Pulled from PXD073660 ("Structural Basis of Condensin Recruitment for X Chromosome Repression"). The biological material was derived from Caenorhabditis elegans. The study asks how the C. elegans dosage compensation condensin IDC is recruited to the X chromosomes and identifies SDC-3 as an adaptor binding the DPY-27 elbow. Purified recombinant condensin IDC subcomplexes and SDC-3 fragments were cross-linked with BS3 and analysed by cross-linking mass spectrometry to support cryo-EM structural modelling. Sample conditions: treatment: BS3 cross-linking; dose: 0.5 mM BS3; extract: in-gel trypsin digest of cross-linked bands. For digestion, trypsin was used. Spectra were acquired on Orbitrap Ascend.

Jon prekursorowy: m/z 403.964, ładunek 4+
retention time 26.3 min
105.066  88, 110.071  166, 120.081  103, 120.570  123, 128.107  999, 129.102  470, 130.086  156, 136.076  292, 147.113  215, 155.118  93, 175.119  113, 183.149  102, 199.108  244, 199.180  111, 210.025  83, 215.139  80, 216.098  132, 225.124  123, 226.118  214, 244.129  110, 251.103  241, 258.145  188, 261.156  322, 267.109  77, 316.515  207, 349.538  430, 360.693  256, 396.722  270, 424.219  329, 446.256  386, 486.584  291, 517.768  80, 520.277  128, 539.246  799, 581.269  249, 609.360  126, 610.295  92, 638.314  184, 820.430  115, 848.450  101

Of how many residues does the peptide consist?
Residues: 13.

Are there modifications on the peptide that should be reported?
Yes, modified as follows: acetylation on the N-terminus.

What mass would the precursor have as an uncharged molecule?
With 1.00728 as the proton mass, (m/z − 1.00728) × 4 = 1611.827 Da.

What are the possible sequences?
1) [Acetyl]-LSQEHKPLVDYNK 0.85

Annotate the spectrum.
{"a1": 128.107, "y4": 539.246, "y1-H2O": 129.102, "y3": 424.219, "y2": 261.156, "imm Y": 136.076, "y12+++": 486.584, "y1": 147.113, "y5": 638.314, "imm H": 110.071, "y1-NH3": 130.086, "int. SQ": 216.098, "b2-H2O": 225.124, "y2-NH3": 244.129, "y7": 848.450, "a2": 215.139, "int. EH": 267.109}